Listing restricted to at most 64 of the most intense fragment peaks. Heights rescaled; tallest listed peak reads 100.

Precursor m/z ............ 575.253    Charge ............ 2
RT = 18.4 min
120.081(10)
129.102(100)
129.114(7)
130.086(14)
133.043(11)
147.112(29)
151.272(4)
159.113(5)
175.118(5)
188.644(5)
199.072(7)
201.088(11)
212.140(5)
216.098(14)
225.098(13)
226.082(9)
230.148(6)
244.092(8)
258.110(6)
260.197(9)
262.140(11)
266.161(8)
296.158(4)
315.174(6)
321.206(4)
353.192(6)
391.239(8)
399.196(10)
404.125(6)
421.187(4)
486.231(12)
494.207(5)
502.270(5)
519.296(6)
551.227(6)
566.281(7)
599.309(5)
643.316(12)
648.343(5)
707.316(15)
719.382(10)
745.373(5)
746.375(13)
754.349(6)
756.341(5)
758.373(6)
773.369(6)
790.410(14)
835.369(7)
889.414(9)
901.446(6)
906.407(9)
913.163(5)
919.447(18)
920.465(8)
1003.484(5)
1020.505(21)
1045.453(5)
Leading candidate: NEC[+57.0215]FLSHKD
Match probability: 0.99
Other contenders: n/a
Modifications: carbamidomethylation on C3; Chemical formula: C48H72N14O17S; Explained intensity: 20%; Bond coverage: 6 of 8; Neutral mass: 1148.491 Da; Peptide ends: one end was not made by the enzyme; Residues the ladder does not order: N1-E2, K8-D9
Explained peaks: 262.140 y2, 399.196 y3, 486.231 y4, 599.309 y5, 746.375 y6, 906.407 y7, 244.092 b2, 404.125 b3, 226.082 b2-H2O, 216.098 a2, 120.081 F immonium, 133.043 C(cam) immonium

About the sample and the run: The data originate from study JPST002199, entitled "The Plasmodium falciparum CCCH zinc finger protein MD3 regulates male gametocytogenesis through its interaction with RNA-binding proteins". Proteins were proteolysed with trypsin. The fragmentation method was HCD.